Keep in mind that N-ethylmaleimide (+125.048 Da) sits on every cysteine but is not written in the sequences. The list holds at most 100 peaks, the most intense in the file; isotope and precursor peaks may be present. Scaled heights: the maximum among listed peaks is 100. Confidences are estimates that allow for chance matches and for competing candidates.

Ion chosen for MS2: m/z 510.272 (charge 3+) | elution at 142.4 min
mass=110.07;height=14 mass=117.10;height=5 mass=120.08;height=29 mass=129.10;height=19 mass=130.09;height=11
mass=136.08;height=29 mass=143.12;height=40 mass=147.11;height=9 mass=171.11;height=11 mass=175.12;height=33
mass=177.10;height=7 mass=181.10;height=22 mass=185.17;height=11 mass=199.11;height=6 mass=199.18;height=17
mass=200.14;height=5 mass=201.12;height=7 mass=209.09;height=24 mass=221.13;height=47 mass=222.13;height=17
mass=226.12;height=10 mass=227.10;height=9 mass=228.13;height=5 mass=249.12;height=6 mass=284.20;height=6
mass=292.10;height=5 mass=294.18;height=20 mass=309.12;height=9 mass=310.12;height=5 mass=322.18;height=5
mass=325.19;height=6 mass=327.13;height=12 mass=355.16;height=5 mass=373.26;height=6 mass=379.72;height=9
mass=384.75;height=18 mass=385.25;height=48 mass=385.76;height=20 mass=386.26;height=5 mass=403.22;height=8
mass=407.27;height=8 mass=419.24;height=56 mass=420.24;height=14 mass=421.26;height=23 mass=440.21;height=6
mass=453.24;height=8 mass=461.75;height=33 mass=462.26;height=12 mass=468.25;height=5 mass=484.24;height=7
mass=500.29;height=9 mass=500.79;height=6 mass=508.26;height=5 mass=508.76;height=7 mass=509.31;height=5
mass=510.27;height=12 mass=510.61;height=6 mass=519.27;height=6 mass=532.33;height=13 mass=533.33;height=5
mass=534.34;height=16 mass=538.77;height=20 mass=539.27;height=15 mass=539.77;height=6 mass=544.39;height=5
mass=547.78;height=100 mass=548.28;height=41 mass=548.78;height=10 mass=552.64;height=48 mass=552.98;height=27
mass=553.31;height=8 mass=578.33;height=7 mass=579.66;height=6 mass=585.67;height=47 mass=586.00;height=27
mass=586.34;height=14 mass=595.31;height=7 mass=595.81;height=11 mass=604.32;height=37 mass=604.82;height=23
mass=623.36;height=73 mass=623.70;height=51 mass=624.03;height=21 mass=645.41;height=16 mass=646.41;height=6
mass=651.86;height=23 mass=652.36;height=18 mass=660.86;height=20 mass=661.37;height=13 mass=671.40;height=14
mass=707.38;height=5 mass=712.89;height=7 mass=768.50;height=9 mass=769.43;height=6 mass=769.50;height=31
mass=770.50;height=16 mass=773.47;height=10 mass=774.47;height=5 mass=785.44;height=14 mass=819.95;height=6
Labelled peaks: 175.12 is y1 +R, 421.26 is y3 +FV, 534.34 is y4 +L, 671.40 is y5 +H, 785.44 is y6 +N, 461.75 is y7²⁺ +H, 519.27 is y8²⁺ +D, 547.78 is y9²⁺ +G, 604.32 is y10²⁺ +L, 403.22 is y10³⁺, 660.86 is y11²⁺ +L, 209.09 is b2 +[Gln->pyro-Glu]-QP, 322.18 is b3 +L, 453.24 is y7-NH3²⁺, 538.77 is y9-H2O²⁺, 539.27 is y9-NH3²⁺, 595.31 is y10-H2O²⁺, 595.81 is y10-NH3²⁺, 651.86 is y11-H2O²⁺, 181.10 is a2, 294.18 is a3, 510.27 is parent³⁺, 284.20 is int(LLG), 310.12 is int(GDH), 110.07 is imm(H), 120.08 is imm(F), 462.26 is y7²⁺ iso1, 510.61 is parent³⁺ iso1, 539.77 is y9-NH3²⁺ iso1, 548.28 is y9²⁺ iso1, 548.78 is y9²⁺ iso2, 604.82 is y10²⁺ iso1, 652.36 is y11-H2O²⁺ iso1, 661.37 is y11²⁺ iso1
ID: [Gln->pyro-Glu]-QPLLGDHNHLFVR
Estimated confidence: very strong, 99%
Close rivals: none close
Monoisotopic mass: 1527.7946 Da; Cleavages seen: 10 of 12; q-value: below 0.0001; Source protein: Another transcription unit protein (Atu, Q94546); Protein's organism: Drosophila melanogaster; Residues whose order the peaks leave open: Q1-P2, F11-V12

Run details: Organism(s): Drosophila melanogaster. Conditions of this sample: strain: S2R+; material: cells; genotype: control knockdown (lacZ dsRNA). Peptides were generated by digestion with trypsin. Acquired on Q Exactive Plus with HCD.